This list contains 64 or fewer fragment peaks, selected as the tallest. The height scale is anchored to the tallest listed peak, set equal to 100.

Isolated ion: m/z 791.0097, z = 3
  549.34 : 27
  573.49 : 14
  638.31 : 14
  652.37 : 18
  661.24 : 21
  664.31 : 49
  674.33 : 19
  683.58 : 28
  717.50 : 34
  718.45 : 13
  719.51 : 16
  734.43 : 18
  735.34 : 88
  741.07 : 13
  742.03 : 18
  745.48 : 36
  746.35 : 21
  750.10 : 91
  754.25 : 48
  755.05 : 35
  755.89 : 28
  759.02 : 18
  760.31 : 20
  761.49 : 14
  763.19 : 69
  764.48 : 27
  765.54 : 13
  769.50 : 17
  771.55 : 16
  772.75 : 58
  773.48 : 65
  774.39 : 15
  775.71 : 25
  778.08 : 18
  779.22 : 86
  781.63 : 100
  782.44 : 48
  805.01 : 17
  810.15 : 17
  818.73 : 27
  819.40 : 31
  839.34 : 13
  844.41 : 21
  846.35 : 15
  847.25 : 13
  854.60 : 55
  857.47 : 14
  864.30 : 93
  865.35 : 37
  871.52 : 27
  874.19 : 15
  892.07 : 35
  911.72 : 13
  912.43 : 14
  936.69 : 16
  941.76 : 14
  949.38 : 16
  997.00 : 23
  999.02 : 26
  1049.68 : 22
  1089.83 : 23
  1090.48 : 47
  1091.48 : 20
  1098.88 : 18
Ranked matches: {"C[Carbamidomethyl]PENYVTPTTGSDDVADC[Propionamide]TVR": "40%"}
Measured neutral mass: 2370.007 Da
What each peak is:
549.34  y4
664.31  y5 or b5
735.34  y6
754.25  y14(2+)
763.19  b6
769.50  b14(2+)
805.01  y15(2+)
854.60  y16(2+) or b16(2+)
864.30  b7
865.35  b7 M+1
949.38  y8
999.02  b18(2+)
1049.68  b19(2+)
1098.88  b20(2+)

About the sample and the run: Taxon: Magallana gigas. Experimental condition: material: gill mitochondria; extract: phosphoprotein-enriched mitochondrial proteins. The protease here was trypsin. The fragment scans are low resolution (about ±0.5 m/z).